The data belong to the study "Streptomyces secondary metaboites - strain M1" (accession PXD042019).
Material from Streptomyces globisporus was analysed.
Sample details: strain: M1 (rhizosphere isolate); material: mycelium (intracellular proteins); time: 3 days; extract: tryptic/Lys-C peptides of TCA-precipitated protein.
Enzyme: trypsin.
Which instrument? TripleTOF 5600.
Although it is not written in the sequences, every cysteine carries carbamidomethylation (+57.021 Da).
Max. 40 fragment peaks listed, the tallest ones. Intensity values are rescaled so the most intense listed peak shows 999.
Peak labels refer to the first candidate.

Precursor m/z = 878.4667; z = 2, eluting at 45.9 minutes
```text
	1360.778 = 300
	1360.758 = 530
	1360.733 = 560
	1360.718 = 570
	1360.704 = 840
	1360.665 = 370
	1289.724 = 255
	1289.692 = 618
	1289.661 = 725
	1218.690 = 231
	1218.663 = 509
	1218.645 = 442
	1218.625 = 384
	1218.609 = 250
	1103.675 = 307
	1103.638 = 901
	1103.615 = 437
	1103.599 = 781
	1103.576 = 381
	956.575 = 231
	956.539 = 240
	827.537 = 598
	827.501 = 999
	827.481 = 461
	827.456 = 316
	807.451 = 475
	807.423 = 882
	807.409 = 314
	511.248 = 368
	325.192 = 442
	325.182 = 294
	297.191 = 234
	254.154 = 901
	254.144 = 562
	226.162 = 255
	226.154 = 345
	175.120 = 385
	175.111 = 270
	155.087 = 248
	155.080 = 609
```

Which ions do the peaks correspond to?
y7: 827.501
y15(2+): 807.423
y12: 1360.704
y11: 1289.661
y10: 1218.645
y9: 1103.615
y1: 175.120
internal PGVAAD: 511.248
y8: 956.539

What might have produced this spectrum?
AAPGVAADFEPLTLLDR
Chance of being right: 0.99

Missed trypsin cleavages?
There are none.

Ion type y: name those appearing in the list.
y1, y7, y8, y9, y10, y11, y12 and y15.